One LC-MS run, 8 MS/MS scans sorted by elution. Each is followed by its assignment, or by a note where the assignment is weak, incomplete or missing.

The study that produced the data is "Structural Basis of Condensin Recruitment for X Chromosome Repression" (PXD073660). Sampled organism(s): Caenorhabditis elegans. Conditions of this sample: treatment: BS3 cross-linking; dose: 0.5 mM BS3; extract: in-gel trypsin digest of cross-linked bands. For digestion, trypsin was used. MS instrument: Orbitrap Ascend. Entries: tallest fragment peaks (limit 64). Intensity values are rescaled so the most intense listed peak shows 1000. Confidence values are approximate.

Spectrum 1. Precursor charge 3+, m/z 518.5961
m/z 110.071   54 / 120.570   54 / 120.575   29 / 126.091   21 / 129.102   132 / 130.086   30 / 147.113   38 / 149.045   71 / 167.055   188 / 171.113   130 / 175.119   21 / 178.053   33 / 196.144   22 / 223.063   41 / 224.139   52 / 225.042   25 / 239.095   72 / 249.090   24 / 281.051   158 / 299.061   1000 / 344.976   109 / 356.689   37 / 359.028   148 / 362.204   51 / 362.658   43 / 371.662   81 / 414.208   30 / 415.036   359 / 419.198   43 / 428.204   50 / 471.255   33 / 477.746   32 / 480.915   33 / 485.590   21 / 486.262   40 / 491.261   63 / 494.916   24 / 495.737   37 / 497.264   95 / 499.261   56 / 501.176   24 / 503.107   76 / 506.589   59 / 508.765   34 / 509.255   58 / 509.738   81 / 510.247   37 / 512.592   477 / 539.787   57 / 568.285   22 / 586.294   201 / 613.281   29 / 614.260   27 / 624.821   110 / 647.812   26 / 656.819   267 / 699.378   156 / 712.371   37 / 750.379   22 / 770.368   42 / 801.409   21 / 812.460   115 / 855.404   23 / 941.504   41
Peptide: (+42.01)-AKSM(+15.99)HELISHGGTK
Estimated confidence: 80%
Alternative assignments: AK(+42.01)SM(+15.99)HELISHGGTK (confidence 5%)
The fragments leave the site open.
Source protein: Mitotic chromosome and X-chromosome-associated protein mix-1 (mix-1, Q09591)
Peak labels, taking the likeliest candidate:
m/z 110.071   54 <H immonium> / 120.570   54 <n/a> / 120.575   29 <n/a> / 126.091   21 <n/a> / 129.102   132 <y1-H2O> / 130.086   30 <y1-NH3> / 147.113   38 <y1> / 149.045   71 <n/a> / 167.055   188 <n/a> / 171.113   130 <n/a> / 175.119   21 <n/a> / 178.053   33 <n/a> / 196.144   22 <n/a> / 223.063   41 <n/a> / 224.139   52 <b2-H2O> / 225.042   25 <n/a> / 239.095   72 <n/a> / 249.090   24 <n/a> / 281.051   158 <n/a> / 299.061   1000 <n/a> / 344.976   109 <n/a> / 356.689   37 <n/a> / 359.028   148 <n/a> / 362.204   51 <y4> / 362.658   43 <b6-H2O^2> / 371.662   81 <b6^2> / 414.208   30 <n/a> / 415.036   359 <n/a> / 419.198   43 <b7-H2O^2> / 428.204   50 <b7^2> / 471.255   33 <y9^2> / 477.746   32 <n/a> / 480.915   33 <y13^3> / 485.590   21 <n/a> / 486.262   40 <n/a> / 491.261   63 <n/a> / 494.916   24 <n/a> / 495.737   37 <n/a> / 497.264   95 <prec-CH4SO^3> / 499.261   56 <y5> / 501.176   24 <int SM(+15.99)HE> / 503.107   76 <n/a> / 506.589   59 <n/a> / 508.765   34 <n/a> / 509.255   58 <n/a> / 509.738   81 <n/a> / 510.247   37 <n/a> / 512.592   477 <prec-H2O^3> / 539.787   57 <y10^2> / 568.285   22 <y6-H2O> / 586.294   201 <y6> / 613.281   29 <b5> / 614.260   27 <n/a> / 624.821   110 <y12-CH4SO^2> / 647.812   26 <y12-H2O^2> / 656.819   267 <y12^2> / 699.378   156 <y7> / 712.371   37 <n/a> / 750.379   22 <n/a> / 770.368   42 <n/a> / 801.409   21 <n/a> / 812.460   115 <y8> / 855.404   23 <b7> / 941.504   41 <y9>

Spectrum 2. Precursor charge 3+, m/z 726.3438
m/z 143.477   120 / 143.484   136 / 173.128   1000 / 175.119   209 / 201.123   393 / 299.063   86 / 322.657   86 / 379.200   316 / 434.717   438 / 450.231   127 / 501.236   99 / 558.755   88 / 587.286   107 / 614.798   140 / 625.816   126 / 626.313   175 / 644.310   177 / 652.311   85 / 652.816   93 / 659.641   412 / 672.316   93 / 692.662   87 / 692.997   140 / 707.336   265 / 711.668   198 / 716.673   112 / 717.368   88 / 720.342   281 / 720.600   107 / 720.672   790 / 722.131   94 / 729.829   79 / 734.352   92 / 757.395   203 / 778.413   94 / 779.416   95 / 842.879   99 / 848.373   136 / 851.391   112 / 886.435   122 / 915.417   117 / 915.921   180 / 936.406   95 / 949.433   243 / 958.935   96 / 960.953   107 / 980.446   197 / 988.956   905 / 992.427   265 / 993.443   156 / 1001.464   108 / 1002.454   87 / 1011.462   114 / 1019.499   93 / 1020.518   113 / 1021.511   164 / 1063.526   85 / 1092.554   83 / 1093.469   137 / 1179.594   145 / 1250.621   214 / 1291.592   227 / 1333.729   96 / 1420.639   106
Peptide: TVFQSRDDINDEIH(+57.02)TSSR
Estimated confidence: 90%
Theoretical neutral mass: 2176.0145 Da
Intensity explained: 65%
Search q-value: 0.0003
Source protein: Condensin complex subunit capg-1 (capg-1, G5EFJ4)
Peak labels:
m/z 143.477   120 <n/a> / 143.484   136 <n/a> / 173.128   1000 <a2> / 175.119   209 <y1> / 201.123   393 <b2> / 299.063   86 <n/a> / 322.657   86 <y5^2> / 379.200   316 <y6^2> / 434.717   438 <y7-H2O^2> / 450.231   127 <y4> / 501.236   99 <y8^2> / 558.755   88 <n/a> / 587.286   107 <n/a> / 614.798   140 <y10^2> / 625.816   126 <n/a> / 626.313   175 <n/a> / 644.310   177 <y5> / 652.311   85 <n/a> / 652.816   93 <n/a> / 659.641   412 <y16^3> / 672.316   93 <y11^2> / 692.662   87 <y17^3> / 692.997   140 <y17^3 M+1> / 707.336   265 <n/a> / 711.668   198 <n/a> / 716.673   112 <n/a> / 717.368   88 <n/a> / 720.342   281 <prec-H2O^3> / 720.600   107 <n/a> / 720.672   790 <prec-NH3^3> / 722.131   94 <n/a> / 729.829   79 <y12^2> / 734.352   92 <n/a> / 757.395   203 <y6> / 778.413   94 <n/a> / 779.416   95 <n/a> / 842.879   99 <y14-NH3^2> / 848.373   136 <n/a> / 851.391   112 <y14^2> / 886.435   122 <y7> / 915.417   117 <y15^2> / 915.921   180 <y15^2 M+1> / 936.406   95 <n/a> / 949.433   243 <b8> / 958.935   96 <n/a> / 960.953   107 <n/a> / 980.446   197 <y16-NH3^2> / 988.956   905 <y16^2> / 992.427   265 <n/a> / 993.443   156 <b17-NH3^2> / 1001.464   108 <y8> / 1002.454   87 <n/a> / 1011.462   114 <n/a> / 1019.499   93 <n/a> / 1020.518   113 <n/a> / 1021.511   164 <n/a> / 1063.526   85 <n/a> / 1092.554   83 <n/a> / 1093.469   137 <n/a> / 1179.594   145 <n/a> / 1250.621   214 <n/a> / 1291.592   227 <b11> / 1333.729   96 <n/a> / 1420.639   106 <b12>

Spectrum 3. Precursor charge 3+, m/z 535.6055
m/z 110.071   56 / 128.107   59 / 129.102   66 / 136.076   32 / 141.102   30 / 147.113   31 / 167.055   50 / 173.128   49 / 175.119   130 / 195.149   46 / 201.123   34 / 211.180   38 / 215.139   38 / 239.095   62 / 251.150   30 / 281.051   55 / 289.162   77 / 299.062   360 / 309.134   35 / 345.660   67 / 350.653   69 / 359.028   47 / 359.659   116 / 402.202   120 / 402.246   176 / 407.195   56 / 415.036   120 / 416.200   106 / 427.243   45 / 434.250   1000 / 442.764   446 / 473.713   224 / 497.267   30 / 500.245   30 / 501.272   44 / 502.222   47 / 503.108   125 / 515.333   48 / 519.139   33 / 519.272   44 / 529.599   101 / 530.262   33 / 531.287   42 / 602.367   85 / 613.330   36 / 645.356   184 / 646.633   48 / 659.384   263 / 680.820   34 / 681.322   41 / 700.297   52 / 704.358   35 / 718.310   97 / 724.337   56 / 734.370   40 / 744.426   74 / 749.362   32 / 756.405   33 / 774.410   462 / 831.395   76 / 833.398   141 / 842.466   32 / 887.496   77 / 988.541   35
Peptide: HRYC(+57.02)TLN(+0.98)GSILNR
Estimated confidence: 99%
Theoretical neutral mass: 1603.7889 Da
Intensity explained: 39%
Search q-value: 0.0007
Source protein: Chromosome condensation protein dpy-27 (dpy-27, P48996)
Peak labels:
m/z 110.071   56 <H immonium> / 128.107   59 <n/a> / 129.102   66 <n/a> / 136.076   32 <Y immonium> / 141.102   30 <n/a> / 147.113   31 <n/a> / 167.055   50 <n/a> / 173.128   49 <n/a> / 175.119   130 <y1> / 195.149   46 <n/a> / 201.123   34 <n/a> / 211.180   38 <n/a> / 215.139   38 <n/a> / 239.095   62 <n/a> / 251.150   30 <n/a> / 281.051   55 <n/a> / 289.162   77 <y2> / 299.062   360 <n/a> / 309.134   35 <b4^2> / 345.660   67 <n/a> / 350.653   69 <b5-H2O^2> / 359.028   47 <n/a> / 359.659   116 <b5^2> / 402.202   120 <n/a> / 402.246   176 <y3> / 407.195   56 <b6-H2O^2> / 415.036   120 <n/a> / 416.200   106 <b6^2> / 427.243   45 <n/a> / 434.250   1000 <n/a> / 442.764   446 <n/a> / 473.713   224 <b7^2> / 497.267   30 <n/a> / 500.245   30 <n/a> / 501.272   44 <n/a> / 502.222   47 <b8^2> / 503.108   125 <n/a> / 515.333   48 <y4> / 519.139   33 <n/a> / 519.272   44 <n/a> / 529.599   101 <prec-H2O^3> / 530.262   33 <n/a> / 531.287   42 <n/a> / 602.367   85 <y5> / 613.330   36 <n/a> / 645.356   184 <n/a> / 646.633   48 <n/a> / 659.384   263 <y6> / 680.820   34 <n/a> / 681.322   41 <n/a> / 700.297   52 <b5-H2O> / 704.358   35 <n/a> / 718.310   97 <b5> / 724.337   56 <n/a> / 734.370   40 <y12^2> / 744.426   74 <n/a> / 749.362   32 <n/a> / 756.405   33 <y7-H2O> / 774.410   462 <y7> / 831.395   76 <b6> / 833.398   141 <n/a> / 842.466   32 <n/a> / 887.496   77 <y8> / 988.541   35 <y9>

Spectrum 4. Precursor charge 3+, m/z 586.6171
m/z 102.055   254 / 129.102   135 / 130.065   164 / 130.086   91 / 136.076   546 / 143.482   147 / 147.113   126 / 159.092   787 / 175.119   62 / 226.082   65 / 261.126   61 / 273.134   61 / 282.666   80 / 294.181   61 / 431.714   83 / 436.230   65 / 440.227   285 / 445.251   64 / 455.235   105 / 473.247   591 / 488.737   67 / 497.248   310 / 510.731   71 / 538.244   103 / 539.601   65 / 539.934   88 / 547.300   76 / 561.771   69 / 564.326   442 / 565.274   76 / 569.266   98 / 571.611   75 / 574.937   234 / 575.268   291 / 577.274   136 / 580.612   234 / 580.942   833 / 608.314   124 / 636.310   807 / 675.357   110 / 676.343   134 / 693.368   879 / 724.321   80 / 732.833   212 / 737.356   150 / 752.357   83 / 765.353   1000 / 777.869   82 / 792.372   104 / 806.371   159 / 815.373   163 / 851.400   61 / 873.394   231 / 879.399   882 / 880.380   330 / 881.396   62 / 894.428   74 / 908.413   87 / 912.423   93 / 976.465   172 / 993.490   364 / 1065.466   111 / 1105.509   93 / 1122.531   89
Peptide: (+57.02)-RASTYENWENRFK
Estimated confidence: 65%
Peak labels:
m/z 102.055   254 <E immonium> / 129.102   135 <y1-H2O> / 130.065   164 <n/a> / 130.086   91 <y1-NH3> / 136.076   546 <Y immonium> / 143.482   147 <n/a> / 147.113   126 <y1> / 159.092   787 <W immonium> / 175.119   62 <n/a> / 226.082   65 <n/a> / 261.126   61 <n/a> / 273.134   61 <n/a> / 282.666   80 <y4^2> / 294.181   61 <y2> / 431.714   83 <y6-NH3^2> / 436.230   65 <n/a> / 440.227   285 <y6^2> / 445.251   64 <a4> / 455.235   105 <b4-H2O> / 473.247   591 <b4> / 488.737   67 <y7-NH3^2> / 497.248   310 <y7^2> / 510.731   71 <n/a> / 538.244   103 <n/a> / 539.601   65 <n/a> / 539.934   88 <n/a> / 547.300   76 <y4-NH3> / 561.771   69 <y8^2> / 564.326   442 <y4> / 565.274   76 <n/a> / 569.266   98 <n/a> / 571.611   75 <n/a> / 574.937   234 <n/a> / 575.268   291 <n/a> / 577.274   136 <n/a> / 580.612   234 <prec-H2O^3> / 580.942   833 <prec-NH3^3> / 608.314   124 <a5> / 636.310   807 <b5> / 675.357   110 <y5-H2O> / 676.343   134 <y5-NH3> / 693.368   879 <y5> / 724.321   80 <b11-NH3^2> / 732.833   212 <b11^2> / 737.356   150 <a6> / 752.357   83 <n/a> / 765.353   1000 <b6> / 777.869   82 <n/a> / 792.372   104 <n/a> / 806.371   159 <b12^2> / 815.373   163 <n/a> / 851.400   61 <a7> / 873.394   231 <n/a> / 879.399   882 <b7> / 880.380   330 <n/a> / 881.396   62 <n/a> / 894.428   74 <n/a> / 908.413   87 <n/a> / 912.423   93 <n/a> / 976.465   172 <y7-NH3> / 993.490   364 <y7> / 1065.466   111 <b8> / 1105.509   93 <y8-NH3> / 1122.531   89 <y8>

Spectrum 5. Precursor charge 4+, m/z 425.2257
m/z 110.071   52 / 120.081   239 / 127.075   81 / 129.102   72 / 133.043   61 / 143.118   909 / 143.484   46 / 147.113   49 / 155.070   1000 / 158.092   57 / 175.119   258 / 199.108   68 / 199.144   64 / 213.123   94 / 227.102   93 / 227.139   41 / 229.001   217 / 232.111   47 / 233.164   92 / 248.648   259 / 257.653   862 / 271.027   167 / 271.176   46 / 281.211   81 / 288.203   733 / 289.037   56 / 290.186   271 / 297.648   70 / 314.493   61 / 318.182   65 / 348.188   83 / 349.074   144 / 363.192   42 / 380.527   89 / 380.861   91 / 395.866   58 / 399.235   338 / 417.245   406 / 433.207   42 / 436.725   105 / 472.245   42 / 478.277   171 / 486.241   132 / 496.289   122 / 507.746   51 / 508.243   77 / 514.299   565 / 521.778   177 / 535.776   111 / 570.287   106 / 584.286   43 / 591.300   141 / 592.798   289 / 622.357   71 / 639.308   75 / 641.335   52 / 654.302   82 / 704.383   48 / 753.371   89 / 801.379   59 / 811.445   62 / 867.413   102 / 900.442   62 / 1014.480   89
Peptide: (+57.02)-LFDKIHC(+57.02)VNPEIR
Estimated confidence: 70%
Peak labels:
m/z 110.071   52 <H immonium> / 120.081   239 <F immonium> / 127.075   81 <n/a> / 129.102   72 <n/a> / 133.043   61 <C(cam) immonium> / 143.118   909 <a1> / 143.484   46 <n/a> / 147.113   49 <n/a> / 155.070   1000 <n/a> / 158.092   57 <y1-NH3> / 175.119   258 <y1> / 199.108   68 <int PE-CO> / 199.144   64 <n/a> / 213.123   94 <n/a> / 227.102   93 <int PE> / 227.139   41 <n/a> / 229.001   217 <n/a> / 232.111   47 <n/a> / 233.164   92 <n/a> / 248.648   259 <y4-H2O^2> / 257.653   862 <y4^2> / 271.027   167 <n/a> / 271.176   46 <y2-NH3> / 281.211   81 <n/a> / 288.203   733 <y2> / 289.037   56 <n/a> / 290.186   271 <a2> / 297.648   70 <n/a> / 314.493   61 <n/a> / 318.182   65 <b2> / 348.188   83 <n/a> / 349.074   144 <n/a> / 363.192   42 <n/a> / 380.527   89 <n/a> / 380.861   91 <n/a> / 395.866   58 <n/a> / 399.235   338 <y3-H2O> / 417.245   406 <y3> / 433.207   42 <b3> / 436.725   105 <n/a> / 472.245   42 <n/a> / 478.277   171 <n/a> / 486.241   132 <b7^2> / 496.289   122 <y4-H2O> / 507.746   51 <n/a> / 508.243   77 <n/a> / 514.299   565 <y4> / 521.778   177 <n/a> / 535.776   111 <b8^2> / 570.287   106 <n/a> / 584.286   43 <b9-NH3^2> / 591.300   141 <n/a> / 592.798   289 <b9^2> / 622.357   71 <n/a> / 639.308   75 <n/a> / 641.335   52 <n/a> / 654.302   82 <n/a> / 704.383   48 <n/a> / 753.371   89 <n/a> / 801.379   59 <n/a> / 811.445   62 <b6> / 867.413   102 <n/a> / 900.442   62 <n/a> / 1014.480   89 <n/a>

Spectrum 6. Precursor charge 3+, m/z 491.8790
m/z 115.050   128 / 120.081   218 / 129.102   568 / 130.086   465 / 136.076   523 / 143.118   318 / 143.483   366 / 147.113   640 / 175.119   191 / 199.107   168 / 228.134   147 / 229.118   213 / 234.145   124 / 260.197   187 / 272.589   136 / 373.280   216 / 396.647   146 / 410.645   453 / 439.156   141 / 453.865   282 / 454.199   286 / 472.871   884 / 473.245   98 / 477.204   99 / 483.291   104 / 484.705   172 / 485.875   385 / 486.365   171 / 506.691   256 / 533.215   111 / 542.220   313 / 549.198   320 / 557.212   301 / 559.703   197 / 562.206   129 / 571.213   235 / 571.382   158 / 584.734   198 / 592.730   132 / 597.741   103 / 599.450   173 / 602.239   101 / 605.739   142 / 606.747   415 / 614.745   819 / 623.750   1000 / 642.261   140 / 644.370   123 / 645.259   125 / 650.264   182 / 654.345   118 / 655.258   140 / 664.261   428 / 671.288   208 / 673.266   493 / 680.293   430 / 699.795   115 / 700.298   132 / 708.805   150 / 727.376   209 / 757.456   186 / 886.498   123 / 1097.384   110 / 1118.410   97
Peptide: GGLYDFEGYTVSK, carrying a calcium ion in place of two protons (+37.947 Da) at an undetermined site
Estimated confidence: 90%
Source protein: Mitotic chromosome and X-chromosome-associated protein mix-1 (mix-1, Q09591)
Peak labels:
m/z 115.050   128 <b2> / 120.081   218 <F immonium> / 129.102   568 <y1-H2O> / 130.086   465 <y1-NH3> / 136.076   523 <Y immonium> / 143.118   318 <n/a> / 143.483   366 <n/a> / 147.113   640 <y1> / 175.119   191 <n/a> / 199.107   168 <n/a> / 228.134   147 <b3> / 229.118   213 <n/a> / 234.145   124 <y2> / 260.197   187 <n/a> / 272.589   136 <n/a> / 373.280   216 <n/a> / 396.647   146 <n/a> / 410.645   453 <n/a> / 439.156   141 <n/a> / 453.865   282 <y11^3> / 454.199   286 <y11^3 M+1> / 472.871   884 <y12^3> / 473.245   98 <n/a> / 477.204   99 <n/a> / 483.291   104 <n/a> / 484.705   172 <n/a> / 485.875   385 <prec-H2O^3> / 486.365   171 <n/a> / 506.691   256 <n/a> / 533.215   111 <y9-H2O^2> / 542.220   313 <y9^2> / 549.198   320 <n/a> / 557.212   301 <n/a> / 559.703   197 <n/a> / 562.206   129 <n/a> / 571.213   235 <n/a> / 571.382   158 <n/a> / 584.734   198 <n/a> / 592.730   132 <n/a> / 597.741   103 <n/a> / 599.450   173 <n/a> / 602.239   101 <n/a> / 605.739   142 <n/a> / 606.747   415 <n/a> / 614.745   819 <y10-H2O^2> / 623.750   1000 <y10^2> / 642.261   140 <n/a> / 644.370   123 <n/a> / 645.259   125 <n/a> / 650.264   182 <n/a> / 654.345   118 <y6> / 655.258   140 <n/a> / 664.261   428 <n/a> / 671.288   208 <y11-H2O^2> / 673.266   493 <n/a> / 680.293   430 <y11^2> / 699.795   115 <y12-H2O^2> / 700.298   132 <y12-H2O^2 M+1> / 708.805   150 <y12^2> / 727.376   209 <n/a> / 757.456   186 <n/a> / 886.498   123 <n/a> / 1097.384   110 <n/a> / 1118.410   97 <n/a>

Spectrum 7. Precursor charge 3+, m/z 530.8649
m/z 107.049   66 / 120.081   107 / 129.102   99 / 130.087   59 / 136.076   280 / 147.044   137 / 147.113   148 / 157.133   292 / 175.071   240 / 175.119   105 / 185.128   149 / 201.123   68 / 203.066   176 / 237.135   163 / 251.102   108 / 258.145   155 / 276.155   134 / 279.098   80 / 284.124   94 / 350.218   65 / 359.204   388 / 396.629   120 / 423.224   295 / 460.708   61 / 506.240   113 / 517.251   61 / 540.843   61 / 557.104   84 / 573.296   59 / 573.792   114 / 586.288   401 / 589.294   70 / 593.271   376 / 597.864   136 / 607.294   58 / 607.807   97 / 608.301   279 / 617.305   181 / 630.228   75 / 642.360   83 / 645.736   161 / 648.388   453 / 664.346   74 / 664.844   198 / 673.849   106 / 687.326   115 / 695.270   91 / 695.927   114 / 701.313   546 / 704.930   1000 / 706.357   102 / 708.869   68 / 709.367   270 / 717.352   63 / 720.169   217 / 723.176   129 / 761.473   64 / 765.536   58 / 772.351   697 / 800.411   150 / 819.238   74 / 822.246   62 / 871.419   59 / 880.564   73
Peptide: DSVSDYVADYFEK plus an iron(III) ion in place of three protons (+52.911 Da), site not determined
Estimated confidence: 90%
Source protein: Condensin complex subunit 1 (dpy-28, Q9U2M1)
Peak labels:
m/z 107.049   66 <n/a> / 120.081   107 <F immonium> / 129.102   99 <y1-H2O> / 130.087   59 <y1-NH3> / 136.076   280 <Y immonium> / 147.044   137 <n/a> / 147.113   148 <y1> / 157.133   292 <n/a> / 175.071   240 <a2> / 175.119   105 <n/a> / 185.128   149 <n/a> / 201.123   68 <n/a> / 203.066   176 <b2> / 237.135   163 <n/a> / 251.102   108 <n/a> / 258.145   155 <y2-H2O> / 276.155   134 <y2> / 279.098   80 <n/a> / 284.124   94 <b3-H2O> / 350.218   65 <n/a> / 359.204   388 <n/a> / 396.629   120 <n/a> / 423.224   295 <y3> / 460.708   61 <n/a> / 506.240   113 <n/a> / 517.251   61 <n/a> / 540.843   61 <n/a> / 557.104   84 <b5> / 573.296   59 <n/a> / 573.792   114 <n/a> / 586.288   401 <y4> / 589.294   70 <n/a> / 593.271   376 <n/a> / 597.864   136 <n/a> / 607.294   58 <n/a> / 607.807   97 <n/a> / 608.301   279 <n/a> / 617.305   181 <n/a> / 630.228   75 <n/a> / 642.360   83 <n/a> / 645.736   161 <n/a> / 648.388   453 <n/a> / 664.346   74 <n/a> / 664.844   198 <n/a> / 673.849   106 <n/a> / 687.326   115 <n/a> / 695.270   91 <n/a> / 695.927   114 <n/a> / 701.313   546 <y5> / 704.930   1000 <n/a> / 706.357   102 <n/a> / 708.869   68 <n/a> / 709.367   270 <n/a> / 717.352   63 <n/a> / 720.169   217 <b6> / 723.176   129 <n/a> / 761.473   64 <n/a> / 765.536   58 <n/a> / 772.351   697 <y6> / 800.411   150 <n/a> / 819.238   74 <b7> / 822.246   62 <n/a> / 871.419   59 <y7> / 880.564   73 <n/a>

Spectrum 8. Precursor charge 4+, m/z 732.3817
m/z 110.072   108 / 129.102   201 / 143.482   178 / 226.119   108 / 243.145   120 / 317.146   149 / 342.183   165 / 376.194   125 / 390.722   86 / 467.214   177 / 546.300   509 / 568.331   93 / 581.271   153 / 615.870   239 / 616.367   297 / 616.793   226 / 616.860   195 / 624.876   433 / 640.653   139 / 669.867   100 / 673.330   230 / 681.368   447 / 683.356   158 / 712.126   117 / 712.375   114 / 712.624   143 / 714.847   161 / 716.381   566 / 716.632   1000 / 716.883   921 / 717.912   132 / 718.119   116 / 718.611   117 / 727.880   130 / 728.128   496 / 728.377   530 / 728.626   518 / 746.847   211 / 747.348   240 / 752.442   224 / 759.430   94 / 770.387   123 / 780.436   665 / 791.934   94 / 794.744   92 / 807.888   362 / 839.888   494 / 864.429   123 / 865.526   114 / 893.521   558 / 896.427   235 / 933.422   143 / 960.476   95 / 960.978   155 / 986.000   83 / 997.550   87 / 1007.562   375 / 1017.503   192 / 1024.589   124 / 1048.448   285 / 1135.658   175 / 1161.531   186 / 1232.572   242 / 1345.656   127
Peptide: RPIEANVINKLWM(+15.99)IALDM(+31.99)SHGINSR
Estimated confidence: 90%
Theoretical neutral mass: 2925.4953 Da
Intensity explained: 87%
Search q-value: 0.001
Source protein: Condensin complex subunit 1 (dpy-28, Q9U2M1)
Peak labels:
m/z 110.072   108 <H immonium> / 129.102   201 <n/a> / 143.482   178 <n/a> / 226.119   108 <n/a> / 243.145   120 <int NK> / 317.146   149 <n/a> / 342.183   165 <y6^2> / 376.194   125 <y3> / 390.722   86 <b7^2> / 467.214   177 <y8^2> / 546.300   509 <y5> / 568.331   93 <b10^2> / 581.271   153 <y10^2> / 615.870   239 <b11-H2O^2> / 616.367   297 <b11-NH3^2> / 616.793   226 <y11^2> / 616.860   195 <n/a> / 624.876   433 <b11^2> / 640.653   139 <y16^3> / 669.867   100 <n/a> / 673.330   230 <y12^2> / 681.368   447 <b6> / 683.356   158 <y6> / 712.126   117 <n/a> / 712.375   114 <n/a> / 712.624   143 <n/a> / 714.847   161 <y13-CH4SO^2> / 716.381   566 <prec-CH4SO^4> / 716.632   1000 <prec-CH4SO^4 M+1> / 716.883   921 <prec-CH4SO^4 M+2> / 717.912   132 <b12^2> / 718.119   116 <n/a> / 718.611   117 <n/a> / 727.880   130 <prec-H2O^4> / 728.128   496 <prec-NH3^4> / 728.377   530 <prec-NH3^4 M+1> / 728.626   518 <prec-NH3^4 M+2> / 746.847   211 <y13^2> / 747.348   240 <y13^2 M+1> / 752.442   224 <a7> / 759.430   94 <n/a> / 770.387   123 <y7> / 780.436   665 <b7> / 791.934   94 <n/a> / 794.744   92 <n/a> / 807.888   362 <y14-CH4SO^2> / 839.888   494 <y14^2> / 864.429   123 <y15-CH4SO^2> / 865.526   114 <a8> / 893.521   558 <b8> / 896.427   235 <y15^2> / 933.422   143 <y8> / 960.476   95 <y16^2> / 960.978   155 <y16^2 M+1> / 986.000   83 <n/a> / 997.550   87 <b17^2> / 1007.562   375 <b9> / 1017.503   192 <y17^2> / 1024.589   124 <n/a> / 1048.448   285 <y9> / 1135.658   175 <b10> / 1161.531   186 <y10> / 1232.572   242 <y11> / 1345.656   127 <y12>